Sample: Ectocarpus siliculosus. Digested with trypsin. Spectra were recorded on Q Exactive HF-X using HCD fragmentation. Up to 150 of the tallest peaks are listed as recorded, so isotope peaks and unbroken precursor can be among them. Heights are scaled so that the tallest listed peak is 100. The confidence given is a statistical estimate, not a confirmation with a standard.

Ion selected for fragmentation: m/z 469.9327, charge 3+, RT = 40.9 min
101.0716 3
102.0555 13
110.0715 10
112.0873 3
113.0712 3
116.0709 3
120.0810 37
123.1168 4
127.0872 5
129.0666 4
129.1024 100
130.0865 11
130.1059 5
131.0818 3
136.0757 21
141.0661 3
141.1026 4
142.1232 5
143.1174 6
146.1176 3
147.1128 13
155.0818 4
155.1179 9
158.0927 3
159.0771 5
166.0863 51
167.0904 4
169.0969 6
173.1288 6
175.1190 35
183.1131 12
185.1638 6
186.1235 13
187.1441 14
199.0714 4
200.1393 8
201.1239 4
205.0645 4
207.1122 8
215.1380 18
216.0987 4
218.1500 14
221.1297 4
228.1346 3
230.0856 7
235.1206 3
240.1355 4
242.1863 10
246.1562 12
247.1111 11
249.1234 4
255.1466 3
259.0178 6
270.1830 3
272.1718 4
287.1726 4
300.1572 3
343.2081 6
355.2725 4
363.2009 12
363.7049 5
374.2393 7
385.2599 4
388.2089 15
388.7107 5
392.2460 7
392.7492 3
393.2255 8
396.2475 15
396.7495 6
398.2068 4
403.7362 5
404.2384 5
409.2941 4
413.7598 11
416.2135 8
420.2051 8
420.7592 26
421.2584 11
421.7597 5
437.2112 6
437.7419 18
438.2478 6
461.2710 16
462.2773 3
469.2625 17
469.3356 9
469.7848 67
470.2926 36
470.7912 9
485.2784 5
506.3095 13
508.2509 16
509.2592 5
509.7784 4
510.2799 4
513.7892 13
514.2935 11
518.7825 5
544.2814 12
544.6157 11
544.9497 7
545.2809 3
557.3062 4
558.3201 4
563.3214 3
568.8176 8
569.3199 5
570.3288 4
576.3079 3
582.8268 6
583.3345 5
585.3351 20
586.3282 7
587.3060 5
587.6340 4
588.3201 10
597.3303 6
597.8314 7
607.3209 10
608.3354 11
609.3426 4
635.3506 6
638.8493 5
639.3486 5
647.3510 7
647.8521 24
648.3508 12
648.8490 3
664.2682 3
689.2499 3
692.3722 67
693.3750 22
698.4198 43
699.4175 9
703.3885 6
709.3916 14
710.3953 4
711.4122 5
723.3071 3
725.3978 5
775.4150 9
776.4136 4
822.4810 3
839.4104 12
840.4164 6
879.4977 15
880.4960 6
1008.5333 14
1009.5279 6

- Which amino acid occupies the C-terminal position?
  Lysine, written K.

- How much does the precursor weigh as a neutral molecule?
  From (m/z − 1.00728) × 3 we get 1406.776 Da.

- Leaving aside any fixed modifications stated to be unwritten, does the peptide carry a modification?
  No, nothing to report.

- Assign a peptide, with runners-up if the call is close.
  ITGKEGLTFSGVAK
ID confidence: 99%

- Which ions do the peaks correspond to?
  129.10 [y1-H2O], 120.08 [imm. F], 647.85 [y13(2+)], 215.14 [b2], 461.27 [y5], 879.50 [y9], 709.39 [y7], 218.15 [y2], 187.14 [a2], 1008.53 [y10], 102.06 [imm. E], 147.11 [y1], 648.35 [y13(2+) M+1], 608.34 [y6], 130.09 [y1-NH3], 588.32 [y12-H2O(2+)], 200.14 [y2-H2O], 416.21 [TGKE internal], 568.82 [y11(2+)], 374.24 [y4], 597.83 [y12(2+) M+1], 880.50 [y9 M+1], 1009.53 [y10 M+1], 597.33 [y12(2+)], 638.85 [y13-H2O(2+)], 639.35 [y13-H2O(2+) M+1], 587.31 [b12-NH3(2+)], 569.32 [y11(2+) M+1], 130.11 [y1-H2O M+1], 710.40 [y7 M+1], 201.12 [y2-NH3], 287.17 [TGK internal], 609.34 [y6 M+1], 822.48 [y8], 648.85 [y13(2+) M+2], 300.16 [EGL internal], 228.13 [GVA internal], 462.28 [y5 M+1]
Likely also present: VM(ox)GELFAR [z=2] - 175.12 [y1], 246.16 [y2], 247.11 [b2], 393.23 [y3], 506.31 [y4], 635.35 [y5], 692.37 [y6], 839.41 [y7]